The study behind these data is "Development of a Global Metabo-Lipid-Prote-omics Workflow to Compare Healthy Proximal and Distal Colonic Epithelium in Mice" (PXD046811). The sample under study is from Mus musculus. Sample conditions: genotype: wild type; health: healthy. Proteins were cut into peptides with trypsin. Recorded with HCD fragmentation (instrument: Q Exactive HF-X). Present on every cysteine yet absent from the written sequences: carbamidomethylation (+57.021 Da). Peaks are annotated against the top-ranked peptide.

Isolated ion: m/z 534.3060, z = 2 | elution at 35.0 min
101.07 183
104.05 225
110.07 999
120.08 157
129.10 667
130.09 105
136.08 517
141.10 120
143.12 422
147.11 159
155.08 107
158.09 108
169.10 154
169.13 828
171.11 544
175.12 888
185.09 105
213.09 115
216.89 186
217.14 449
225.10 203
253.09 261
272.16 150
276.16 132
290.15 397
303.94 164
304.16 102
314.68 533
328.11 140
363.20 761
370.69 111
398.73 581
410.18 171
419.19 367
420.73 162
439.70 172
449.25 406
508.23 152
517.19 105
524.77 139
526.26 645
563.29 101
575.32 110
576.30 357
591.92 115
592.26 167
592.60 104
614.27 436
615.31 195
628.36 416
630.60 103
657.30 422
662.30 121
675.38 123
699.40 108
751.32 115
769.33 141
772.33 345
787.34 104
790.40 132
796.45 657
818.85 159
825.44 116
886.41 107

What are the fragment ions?
y1 +R 175.12
y5 628.36
y5^2+ 314.68
y6 +A 699.40
y7 +P 796.45
y7^2+ 398.73
y8^2+ +T 449.25
b2 +AV 171.11
b3 +T 272.16
y1-NH3 158.09
a2 143.12
M immonium 104.05

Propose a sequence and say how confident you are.
AVTPAPPMKR (99%)
Probable co-eluting peptide: LMDHGQSHPDDKDMYSTR (4+, m/z 533.99): y3 363.20, y4 526.26, y5 657.30, b7 769.33, y6 772.33